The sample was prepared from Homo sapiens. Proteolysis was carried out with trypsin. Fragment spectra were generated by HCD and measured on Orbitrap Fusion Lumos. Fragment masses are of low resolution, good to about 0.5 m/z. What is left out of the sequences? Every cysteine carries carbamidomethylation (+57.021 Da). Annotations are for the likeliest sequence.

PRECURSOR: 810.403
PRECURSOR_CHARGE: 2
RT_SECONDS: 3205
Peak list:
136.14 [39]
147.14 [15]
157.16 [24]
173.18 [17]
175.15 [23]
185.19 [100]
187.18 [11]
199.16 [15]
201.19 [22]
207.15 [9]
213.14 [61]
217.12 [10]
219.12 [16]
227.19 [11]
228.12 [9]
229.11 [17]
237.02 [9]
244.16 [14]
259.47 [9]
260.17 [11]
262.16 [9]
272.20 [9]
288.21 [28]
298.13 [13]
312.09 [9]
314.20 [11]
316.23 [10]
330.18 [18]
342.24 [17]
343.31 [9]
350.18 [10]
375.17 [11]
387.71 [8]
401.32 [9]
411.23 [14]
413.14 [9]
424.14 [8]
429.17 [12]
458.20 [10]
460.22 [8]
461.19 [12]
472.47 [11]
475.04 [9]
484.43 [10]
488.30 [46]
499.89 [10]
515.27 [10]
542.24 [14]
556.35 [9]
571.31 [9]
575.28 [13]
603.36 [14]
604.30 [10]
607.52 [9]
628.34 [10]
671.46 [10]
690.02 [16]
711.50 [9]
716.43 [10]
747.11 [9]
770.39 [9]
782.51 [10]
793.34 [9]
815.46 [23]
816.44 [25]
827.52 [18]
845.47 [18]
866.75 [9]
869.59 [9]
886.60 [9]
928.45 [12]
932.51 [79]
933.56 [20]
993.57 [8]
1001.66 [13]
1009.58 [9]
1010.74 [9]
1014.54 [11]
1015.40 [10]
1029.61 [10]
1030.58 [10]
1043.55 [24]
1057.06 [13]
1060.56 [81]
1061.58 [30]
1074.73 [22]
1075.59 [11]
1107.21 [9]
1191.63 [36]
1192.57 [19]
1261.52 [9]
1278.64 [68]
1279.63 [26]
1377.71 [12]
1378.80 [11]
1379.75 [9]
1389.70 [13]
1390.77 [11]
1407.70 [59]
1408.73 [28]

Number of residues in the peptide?
Residues: 14.

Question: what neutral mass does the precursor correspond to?
It comes to 1618.791 Da, via (m/z − 1.00728) × 2.

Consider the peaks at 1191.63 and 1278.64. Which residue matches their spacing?
The two peaks differ by 87.01; this matches serine (S), residue mass 87.03.

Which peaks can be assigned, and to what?
  175.15 y1 +R
  288.21 y2 +I
  488.30 y4 +AE
  603.36 y5 +D
  716.43 y6 +L
  845.47 y7 +T[+27.9949]
  932.51 y8 +S
  1060.56 y9 +Q
  1191.63 y10 +M
  1278.64 y11 +S
  1407.70 y12 +E
  213.14 b2 +IV
  342.24 b3 +E
  429.17 b4 +S
  157.16 y1-H2O
  1043.55 y9-NH3
  1389.70 y12-H2O
  411.23 b4-H2O
  542.24 b5-H2O
  185.19 a2
  314.20 a3
  401.32 a4
  933.56 y8 iso1
  1061.58 y9 iso1
  1192.57 y10 iso1
  1279.63 y11 iso1
  1390.77 y12-H2O iso1
  1408.73 y12 iso1

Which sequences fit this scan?
- IVESMQST[+27.9949]LDAEIR (fairly confident, 85%)

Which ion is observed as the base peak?
The annotation at m/z 185.19 is a2, which stands for the first 2 residues (IV), charge 1+, minus CO.

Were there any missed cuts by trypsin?
Missed sites: 0.

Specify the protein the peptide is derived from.
Myosin-2 (MYH2, Q9UKX2), residues 1599 to 1612; the same sequence is also encoded elsewhere (other genes: 1).